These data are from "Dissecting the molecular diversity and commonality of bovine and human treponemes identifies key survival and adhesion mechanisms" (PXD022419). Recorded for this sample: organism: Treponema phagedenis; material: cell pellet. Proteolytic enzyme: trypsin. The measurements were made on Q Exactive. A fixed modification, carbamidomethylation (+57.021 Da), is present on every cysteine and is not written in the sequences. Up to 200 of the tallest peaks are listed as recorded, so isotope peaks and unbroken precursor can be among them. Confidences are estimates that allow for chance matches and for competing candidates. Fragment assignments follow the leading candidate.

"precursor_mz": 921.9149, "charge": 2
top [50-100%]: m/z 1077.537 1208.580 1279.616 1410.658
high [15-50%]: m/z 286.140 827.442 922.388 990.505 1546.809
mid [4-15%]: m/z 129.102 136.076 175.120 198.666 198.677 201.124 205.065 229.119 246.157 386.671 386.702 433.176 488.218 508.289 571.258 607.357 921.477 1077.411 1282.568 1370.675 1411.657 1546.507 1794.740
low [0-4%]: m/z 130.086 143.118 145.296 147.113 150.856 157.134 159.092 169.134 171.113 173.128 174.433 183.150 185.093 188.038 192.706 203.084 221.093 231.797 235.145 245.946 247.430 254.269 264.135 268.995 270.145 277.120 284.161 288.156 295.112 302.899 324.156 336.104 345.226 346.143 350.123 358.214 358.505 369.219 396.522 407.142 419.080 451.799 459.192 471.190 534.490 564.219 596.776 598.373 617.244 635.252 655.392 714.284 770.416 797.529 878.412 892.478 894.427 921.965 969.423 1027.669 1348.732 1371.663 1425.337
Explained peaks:
y(1) +R	175.120
y(2) +A	246.157
y(3) +V	345.226
y(4) +Y	508.289
y(5) +V	607.357
y(6) +Y	770.416
y(7) +G	827.442
y(8) +Y	990.505
y(9) +S	1077.537
y(10) +M	1208.580
y(11) +A	1279.616
y(12) +M	1410.658
b(2) +DL	229.119
b(3) +G	286.140
b(4) +M(ox)	433.176
b(5) +M	564.219
b(6) +A	635.252
b(6)-CH4SO	571.258
b(6)-H2O	617.244
a(2)	201.124
LG-CO internal	143.118
LG internal	171.113
MA internal	203.084
GM(ox) internal	205.065
YG internal	221.093
GM(ox)M internal	336.104
M(ox)MA internal	350.123
GM(ox)MA internal	407.142
SYGY internal	471.190
immonium Y	136.076
y(12) iso1	1411.657
Interpretation: DLGM(ox)MAMSYGYVYVAR
How sure: secure, 99%
Other candidates: -
Calculated monoisotopic mass: 1841.8150 Da
Precursor error: +0.1 ppm
Intensity explained: 71%
Cleavages seen: 14 of 15
Measured neutral mass: 1841.815 Da
Residues whose order the peaks leave open: D1-L2